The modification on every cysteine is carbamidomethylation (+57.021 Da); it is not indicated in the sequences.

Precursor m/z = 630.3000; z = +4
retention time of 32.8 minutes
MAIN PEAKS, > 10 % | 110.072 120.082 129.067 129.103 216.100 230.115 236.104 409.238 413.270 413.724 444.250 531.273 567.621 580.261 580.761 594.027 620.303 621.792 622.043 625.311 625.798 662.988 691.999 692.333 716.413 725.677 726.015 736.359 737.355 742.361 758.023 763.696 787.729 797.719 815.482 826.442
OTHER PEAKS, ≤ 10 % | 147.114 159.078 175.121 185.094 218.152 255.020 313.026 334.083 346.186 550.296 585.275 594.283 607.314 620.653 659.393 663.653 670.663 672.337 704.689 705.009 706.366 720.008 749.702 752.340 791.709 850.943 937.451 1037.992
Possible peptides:
1. GATNTSNGDTKENEM(+15.99)HVGSLLNGR (0.99)
PTMs: oxidation on M15 | Chemical formula: C99H164N34O41S | Monoisotopic mass: 2517.1514 Da | Error: +7.7 ppm | Explained intensity: 37% | Bonds covered: 13 of 23 | Protein: AT-rich interactive domain-containing protein 2 (ARID2, Q68CP9) | Protein positions: 1274-1297 | Stretches of unproven order: G1-A2, N7-D9, T10-K11, E12-E14, M15-H16, S19-L21, N22-G23
Fragment annotation: 716.41 y7 | 726.02 y20^3 13C | 567.62 y15^3 | 692.33 y19^3 13C | 763.70 y21^3 | 815.48 y8 | 129.07 b2 | 625.80 precursor-H2O^4 | 725.68 y20^3 | 110.07 imm(H) | 230.12 b3 | 692.00 y19^3 | 736.36 y13^2 | 662.99 y18^3 | 550.30 y10^2 | 659.39 y6 | 346.19 y3 | 175.12 y1

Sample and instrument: In terms of species, the sample is from Homo sapiens. Proteins were proteolysed with trypsin. Fragmentation technique: HCD.